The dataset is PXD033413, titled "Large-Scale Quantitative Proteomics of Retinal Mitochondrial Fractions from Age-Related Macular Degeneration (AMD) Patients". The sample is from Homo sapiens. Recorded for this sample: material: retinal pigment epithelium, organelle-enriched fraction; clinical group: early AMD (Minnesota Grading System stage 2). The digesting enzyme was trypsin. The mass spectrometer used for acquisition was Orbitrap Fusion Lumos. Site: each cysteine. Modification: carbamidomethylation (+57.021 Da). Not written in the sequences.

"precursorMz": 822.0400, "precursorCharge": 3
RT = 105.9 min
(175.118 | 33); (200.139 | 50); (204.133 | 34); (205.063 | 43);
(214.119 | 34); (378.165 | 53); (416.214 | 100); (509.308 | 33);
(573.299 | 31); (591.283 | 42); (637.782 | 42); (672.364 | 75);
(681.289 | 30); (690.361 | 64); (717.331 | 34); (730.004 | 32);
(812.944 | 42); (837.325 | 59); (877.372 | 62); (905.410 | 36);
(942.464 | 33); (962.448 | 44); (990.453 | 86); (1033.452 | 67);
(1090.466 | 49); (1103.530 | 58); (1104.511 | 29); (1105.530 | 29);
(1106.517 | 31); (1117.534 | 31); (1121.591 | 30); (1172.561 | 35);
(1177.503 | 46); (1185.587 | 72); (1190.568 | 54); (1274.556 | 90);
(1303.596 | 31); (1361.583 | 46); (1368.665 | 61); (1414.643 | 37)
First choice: KCEWLCLLSPSGPVCTCPN[+0.9840]GK
Estimated probability: 0.95
Modified residues: deamidation on N19
Calculated monoisotopic mass: 2463.1055 Da
Mass error: -3.0 ppm
Intensity explained: 49%
Protein's organism: Homo sapiens
Residues whose order the peaks leave open: K1-L5, P13-V14, C15-C17, P18-N19, G20-K21
Fragment matches:
y2: 204.133
y4: 416.214
y7: 837.325
y9: 1033.452
y10: 1090.466
y11: 1177.503
y12: 1274.556
y12²⁺: 637.782
y13: 1361.583
y13²⁺: 681.289
b5: 717.331
b6: 877.372
b7: 990.453
b8: 1103.530
b9: 1190.568
b9-H2O: 1172.561
b12-NH3: 1414.643